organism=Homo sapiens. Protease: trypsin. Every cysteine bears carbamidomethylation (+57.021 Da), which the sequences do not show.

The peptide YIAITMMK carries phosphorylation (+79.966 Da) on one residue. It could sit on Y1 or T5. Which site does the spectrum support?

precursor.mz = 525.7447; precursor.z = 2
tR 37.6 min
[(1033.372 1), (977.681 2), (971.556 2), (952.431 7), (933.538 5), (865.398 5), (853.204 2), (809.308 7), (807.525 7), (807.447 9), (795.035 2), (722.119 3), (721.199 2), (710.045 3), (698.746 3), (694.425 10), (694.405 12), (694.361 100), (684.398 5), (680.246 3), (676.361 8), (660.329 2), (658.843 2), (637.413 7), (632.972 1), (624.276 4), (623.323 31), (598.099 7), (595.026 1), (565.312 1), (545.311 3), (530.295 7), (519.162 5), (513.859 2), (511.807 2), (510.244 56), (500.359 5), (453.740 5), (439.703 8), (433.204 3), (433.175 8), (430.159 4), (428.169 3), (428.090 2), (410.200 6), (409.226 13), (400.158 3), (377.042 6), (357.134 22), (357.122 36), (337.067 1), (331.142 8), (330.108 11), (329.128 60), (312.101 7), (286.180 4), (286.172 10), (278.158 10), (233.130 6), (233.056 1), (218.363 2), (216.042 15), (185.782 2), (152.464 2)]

site: Y1 | peptide: Y[+79.9663]IAITMMK. ion(s): b2 at 357.122, y4 at 510.244 and y6 at 694.361 | fits: Y1 | does not fit: T5.

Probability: 0.99
Matched peaks:
m/z 216.042: a1
m/z 278.158: y2
m/z 329.128: a2
m/z 357.122: b2
m/z 400.158: a3
m/z 510.244: y4
m/z 623.323: y5
m/z 624.276: b5-H2O
m/z 676.361: y6-H2O
m/z 694.361: y6
m/z 807.447: y7